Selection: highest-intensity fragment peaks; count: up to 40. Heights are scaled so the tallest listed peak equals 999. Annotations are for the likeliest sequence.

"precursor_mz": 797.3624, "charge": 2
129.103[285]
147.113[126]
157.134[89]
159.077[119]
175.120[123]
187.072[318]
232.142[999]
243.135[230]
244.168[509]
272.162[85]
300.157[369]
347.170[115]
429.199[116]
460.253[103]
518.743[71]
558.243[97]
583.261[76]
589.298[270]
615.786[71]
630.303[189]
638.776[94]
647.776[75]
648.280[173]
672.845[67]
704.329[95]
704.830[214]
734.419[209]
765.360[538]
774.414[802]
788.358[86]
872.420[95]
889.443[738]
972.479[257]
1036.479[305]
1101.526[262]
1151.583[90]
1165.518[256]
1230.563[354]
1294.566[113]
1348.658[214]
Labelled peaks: y1 (175.120) | y2 (232.142) | y3 (347.170) | y4 (460.253) | y5 (589.298) | y7 (774.414) | y8 (889.443) | y9 (1036.479) | y9^2+ (518.743) | y10 (1165.518) | y10^2+ (583.261) | y11 (1294.566) | y12^2+ (704.329) | b2 (187.072) | b3 (300.157) | b4 (429.199) | b5 (558.243) | y8-17 (872.420) | y9-64 (972.479) | y10-64 (1101.526) | y11-64 (1230.563) | y11-18^2+ (638.776) | a2 (159.077) | a3 (272.162) | p-64^2+ (765.360) | p-18^2+ (788.358) | internal IE (243.135)
Peptide: DAIEEM(ox)N(deam)GKELDGR
Confidence: 99%
Runners-up: nothing close
Modifications: oxidation on M6 and deamidation on N7 | Chemical formula: C63H104N18O28S | Monoisotopic mass: 1592.6988 Da | Precursor mass error: +7.2 ppm | Share of listed intensity explained: 75% | Backbone bonds with an ion: 11 of 13 | Order not fixed by the main ion series: D1-A2, G8-K9

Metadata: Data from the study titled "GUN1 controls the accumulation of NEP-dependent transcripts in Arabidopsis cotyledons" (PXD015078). Sample organism: Arabidopsis thaliana. The sample: strain: Col-0; genotype: wild type; material: seedlings (cotyledons); treatment: lincomycin; time: 6 days after sowing; extract: soluble protein fraction. The enzyme used for digestion was trypsin. The instrument used was Q Exactive.